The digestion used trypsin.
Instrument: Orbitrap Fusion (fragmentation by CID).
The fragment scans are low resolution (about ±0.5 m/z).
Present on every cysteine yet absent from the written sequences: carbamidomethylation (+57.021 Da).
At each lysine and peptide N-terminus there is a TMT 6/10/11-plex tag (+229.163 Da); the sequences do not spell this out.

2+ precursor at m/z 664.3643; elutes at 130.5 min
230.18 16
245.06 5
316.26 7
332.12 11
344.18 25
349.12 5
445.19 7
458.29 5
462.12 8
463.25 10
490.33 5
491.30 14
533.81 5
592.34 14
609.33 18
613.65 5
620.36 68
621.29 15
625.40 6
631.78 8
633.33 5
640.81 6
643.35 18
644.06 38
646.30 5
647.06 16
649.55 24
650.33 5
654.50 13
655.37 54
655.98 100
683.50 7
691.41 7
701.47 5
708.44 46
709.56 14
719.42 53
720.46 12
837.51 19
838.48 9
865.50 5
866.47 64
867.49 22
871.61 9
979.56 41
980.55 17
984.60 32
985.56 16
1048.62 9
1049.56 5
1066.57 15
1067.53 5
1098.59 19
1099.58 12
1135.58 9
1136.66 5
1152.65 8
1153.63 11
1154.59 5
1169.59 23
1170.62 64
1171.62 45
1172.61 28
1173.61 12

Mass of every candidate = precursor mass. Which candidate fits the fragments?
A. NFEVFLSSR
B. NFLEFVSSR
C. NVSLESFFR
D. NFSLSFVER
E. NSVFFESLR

Final answer: A, NFEVFLSSR. Totals of matched b and y ions: 14 for A, 8 for B, 4 for C, 6 for D and 3 for E.

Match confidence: secure, 99%
Assigned peaks: y2-NH3 245.06, a1 316.26, y3-NH3 332.12, b1 344.18, y3 349.12, y4-NH3 445.19, a2 463.25, b2 491.30, a3 592.34, y5 609.33, b3 620.36, b3 M+1 621.29, parent-H2O²⁺ 655.37, b4-H2O 701.47, y6 708.44, y6 M+1 709.56, b4 719.42, b4 M+1 720.46, y7 837.51, y7 M+1 838.48, b5 866.47, b5 M+1 867.49, b6 979.56, b6 M+1 980.55, y8 984.60, y8 M+1 985.56, b7-H2O 1048.62, b7 1066.57, b7 M+1 1067.53, b8-H2O 1135.58, b8 1153.63, b8 M+1 1154.59